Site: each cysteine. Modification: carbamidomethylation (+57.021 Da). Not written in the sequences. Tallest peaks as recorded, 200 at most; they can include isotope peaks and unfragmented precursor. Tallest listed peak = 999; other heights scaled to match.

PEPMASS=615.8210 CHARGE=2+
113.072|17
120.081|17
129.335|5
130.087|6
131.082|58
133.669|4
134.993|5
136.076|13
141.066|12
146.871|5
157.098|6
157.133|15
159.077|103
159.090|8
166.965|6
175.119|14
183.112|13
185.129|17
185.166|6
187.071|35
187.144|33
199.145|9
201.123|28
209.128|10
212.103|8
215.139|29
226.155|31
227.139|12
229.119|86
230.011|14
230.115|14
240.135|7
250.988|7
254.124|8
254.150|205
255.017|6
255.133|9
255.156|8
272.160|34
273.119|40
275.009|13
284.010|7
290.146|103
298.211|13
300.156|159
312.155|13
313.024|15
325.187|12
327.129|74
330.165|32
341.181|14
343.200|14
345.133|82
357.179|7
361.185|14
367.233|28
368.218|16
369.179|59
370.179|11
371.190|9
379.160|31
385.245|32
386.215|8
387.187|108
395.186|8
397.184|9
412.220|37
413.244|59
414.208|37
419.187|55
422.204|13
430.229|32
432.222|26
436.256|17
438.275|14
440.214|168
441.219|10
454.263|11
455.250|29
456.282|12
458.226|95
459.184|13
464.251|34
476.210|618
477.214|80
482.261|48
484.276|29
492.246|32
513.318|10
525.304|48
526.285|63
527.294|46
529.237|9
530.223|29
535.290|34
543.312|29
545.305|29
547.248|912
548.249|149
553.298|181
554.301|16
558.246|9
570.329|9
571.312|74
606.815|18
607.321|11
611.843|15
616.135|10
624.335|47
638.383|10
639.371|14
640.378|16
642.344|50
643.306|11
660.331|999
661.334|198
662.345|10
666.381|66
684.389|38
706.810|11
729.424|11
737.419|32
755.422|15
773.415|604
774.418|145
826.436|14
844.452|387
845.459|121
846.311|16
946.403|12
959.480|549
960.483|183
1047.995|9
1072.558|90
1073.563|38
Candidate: GTLDALLAGERD
ID confidence: 0.99
Modifications: none; Formula: C51H87N15O20; Precursor error: +1.8 ppm; Cleavages seen: 9 of 11; Neutral mass: 1229.627 Da; Residues whose order the peaks leave open: G1-T2, R11-D12
Assignments:
* 290.15 = y(2)
* 419.19 = y(3)
* 476.21 = y(4)
* 547.25 = y(5)
* 660.33 = y(6)
* 773.42 = y(7)
* 844.45 = y(8)
* 959.48 = y(9)
* 1072.56 = y(10)
* 159.08 = b(2)
* 272.16 = b(3)
* 387.19 = b(4)
* 458.23 = b(5)
* 571.31 = b(6)
* 684.39 = b(7)
* 755.42 = b(8)
* 273.12 = y(2)-NH3
* 459.18 = y(4)-NH3
* 529.24 = y(5)-H2O
* 530.22 = y(5)-NH3
* 643.31 = y(6)-NH3
* 826.44 = y(8)-H2O
* 141.07 = b(2)-H2O
* 254.15 = b(3)-H2O
* 369.18 = b(4)-H2O
* 440.21 = b(5)-H2O
* 553.30 = b(6)-H2O
* 666.38 = b(7)-H2O
* 737.42 = b(8)-H2O
* 131.08 = a(2)
* 430.23 = a(5)
* 543.31 = a(6)
* 606.82 = parent-H2O++
* 157.13 = int. AL-CO
* 185.13 = int. AL
* 187.07 = int. DA
* 187.14 = int. TL-CO
* 201.12 = int. LD-CO
* 215.14 = int. TL
* 229.12 = int. LD
* 298.21 = int. ALL
* 300.16 = int. LDA
* 312.16 = int. TLD-H2O
* 330.17 = int. TLD
* 371.19 = int. LAGE
* 414.21 = int. AGER
* 255.16 = b(3)-H2O M+1
* 370.18 = b(4)-H2O M+1
* 441.22 = b(5)-H2O M+1
* 477.21 = y(4) M+1
* 548.25 = y(5) M+1
* 554.30 = b(6)-H2O M+1
* 607.32 = parent-H2O++ M+1
* 661.33 = y(6) M+1
* 774.42 = y(7) M+1
* 845.46 = y(8) M+1
* 960.48 = y(9) M+1
* 1073.56 = y(10) M+1

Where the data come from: Derived from Homo sapiens. Peptide fragmentation: HCD.